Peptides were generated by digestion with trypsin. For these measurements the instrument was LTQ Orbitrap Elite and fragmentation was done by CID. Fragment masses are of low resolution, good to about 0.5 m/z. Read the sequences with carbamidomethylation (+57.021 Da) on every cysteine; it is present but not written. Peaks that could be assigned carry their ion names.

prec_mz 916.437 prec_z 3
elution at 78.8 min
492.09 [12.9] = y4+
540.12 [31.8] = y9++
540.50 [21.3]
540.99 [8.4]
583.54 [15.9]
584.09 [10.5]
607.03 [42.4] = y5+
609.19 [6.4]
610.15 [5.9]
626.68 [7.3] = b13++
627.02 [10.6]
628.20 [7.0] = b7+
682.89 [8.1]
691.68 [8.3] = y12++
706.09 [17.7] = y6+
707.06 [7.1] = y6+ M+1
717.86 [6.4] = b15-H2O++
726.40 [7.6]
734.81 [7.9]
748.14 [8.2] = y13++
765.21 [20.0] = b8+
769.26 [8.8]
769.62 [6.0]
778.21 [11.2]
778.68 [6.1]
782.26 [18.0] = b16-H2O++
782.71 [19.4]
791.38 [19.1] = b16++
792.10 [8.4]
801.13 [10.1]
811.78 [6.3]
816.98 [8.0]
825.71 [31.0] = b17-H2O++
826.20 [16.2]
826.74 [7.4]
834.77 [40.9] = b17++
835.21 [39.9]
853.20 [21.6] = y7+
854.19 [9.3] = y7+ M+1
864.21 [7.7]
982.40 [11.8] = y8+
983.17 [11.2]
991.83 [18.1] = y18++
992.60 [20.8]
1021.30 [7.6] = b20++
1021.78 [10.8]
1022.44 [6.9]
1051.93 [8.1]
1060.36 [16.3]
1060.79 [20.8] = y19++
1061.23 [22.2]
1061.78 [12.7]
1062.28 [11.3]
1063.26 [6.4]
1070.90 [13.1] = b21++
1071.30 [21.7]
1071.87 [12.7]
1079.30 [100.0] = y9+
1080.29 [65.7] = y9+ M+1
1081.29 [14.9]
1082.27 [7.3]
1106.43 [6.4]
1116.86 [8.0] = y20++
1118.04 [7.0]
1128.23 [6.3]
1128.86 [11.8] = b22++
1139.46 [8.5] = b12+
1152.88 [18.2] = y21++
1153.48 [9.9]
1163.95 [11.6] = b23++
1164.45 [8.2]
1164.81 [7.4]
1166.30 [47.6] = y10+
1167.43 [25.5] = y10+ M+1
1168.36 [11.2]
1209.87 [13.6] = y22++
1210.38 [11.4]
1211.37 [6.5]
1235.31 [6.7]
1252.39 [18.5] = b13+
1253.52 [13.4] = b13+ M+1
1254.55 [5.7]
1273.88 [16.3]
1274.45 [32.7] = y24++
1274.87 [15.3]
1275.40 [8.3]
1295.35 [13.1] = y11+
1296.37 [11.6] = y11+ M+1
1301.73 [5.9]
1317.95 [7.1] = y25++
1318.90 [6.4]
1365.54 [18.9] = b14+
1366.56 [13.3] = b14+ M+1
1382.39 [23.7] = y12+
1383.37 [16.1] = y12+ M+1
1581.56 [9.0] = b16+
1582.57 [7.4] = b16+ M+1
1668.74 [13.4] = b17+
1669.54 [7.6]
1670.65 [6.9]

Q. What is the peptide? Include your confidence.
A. LSGADAIHPGYGLLSESPEFVDACNK
Match probability: 99%

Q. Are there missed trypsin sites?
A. Missed cleavages: none.